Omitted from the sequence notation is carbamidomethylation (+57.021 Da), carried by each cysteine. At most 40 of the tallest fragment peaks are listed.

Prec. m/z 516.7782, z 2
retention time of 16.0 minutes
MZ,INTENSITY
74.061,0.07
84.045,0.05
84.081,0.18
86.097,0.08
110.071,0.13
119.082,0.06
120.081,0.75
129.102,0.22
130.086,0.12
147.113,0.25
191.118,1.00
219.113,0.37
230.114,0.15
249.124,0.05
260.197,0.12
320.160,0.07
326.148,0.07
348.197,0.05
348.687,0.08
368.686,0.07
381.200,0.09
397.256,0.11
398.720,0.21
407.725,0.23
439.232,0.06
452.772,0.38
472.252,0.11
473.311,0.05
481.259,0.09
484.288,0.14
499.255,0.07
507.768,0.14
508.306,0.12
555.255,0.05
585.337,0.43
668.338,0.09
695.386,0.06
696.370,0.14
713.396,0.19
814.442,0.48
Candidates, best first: {"AFTQTSHLK": "99%"}
PTMs: none
Formula: C46H73N13O14
Precursor error: +1.8 ppm
Matched intensity: 86%
Neutral mass: 1031.542 Da
Interpreted peaks:
147.113 → y1 +K
260.197 → y2 +L
397.256 → y3 +H
484.288 → y4 +S
585.337 → y5 +T
713.396 → y6 +Q
814.442 → y7 +T
407.725 → y7++
481.259 → y8++ +F
219.113 → b2 +AF
320.160 → b3 +T
129.102 → y1-H2O
130.086 → y1-NH3
695.386 → y6-H2O
696.370 → y6-NH3
348.197 → y6-H2O++
348.687 → y6-NH3++
398.720 → y7-H2O++
472.252 → y8-H2O++
191.118 → a2
507.768 → parent-H2O++
230.114 → int TQ
249.124 → int FT
326.148 → int TSH
439.232 → int TSHL
74.061 → T immonium
84.045 → Q-NH3 immonium
84.081 → K-NH3 immonium
86.097 → L/I immonium
110.071 → H immonium
120.081 → F immonium

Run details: The sample comes from Homo sapiens. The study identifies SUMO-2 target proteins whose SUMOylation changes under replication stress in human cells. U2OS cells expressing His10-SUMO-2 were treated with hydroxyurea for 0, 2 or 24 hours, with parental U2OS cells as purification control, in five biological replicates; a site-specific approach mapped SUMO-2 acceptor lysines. Conditions of this sample: strain: U2OS; treatment: hydroxyurea; time: 24 h; extract: His10-SUMO-2 conjugate purification (denaturing). Proteolysis was carried out with trypsin. Fragment ions were generated by HCD.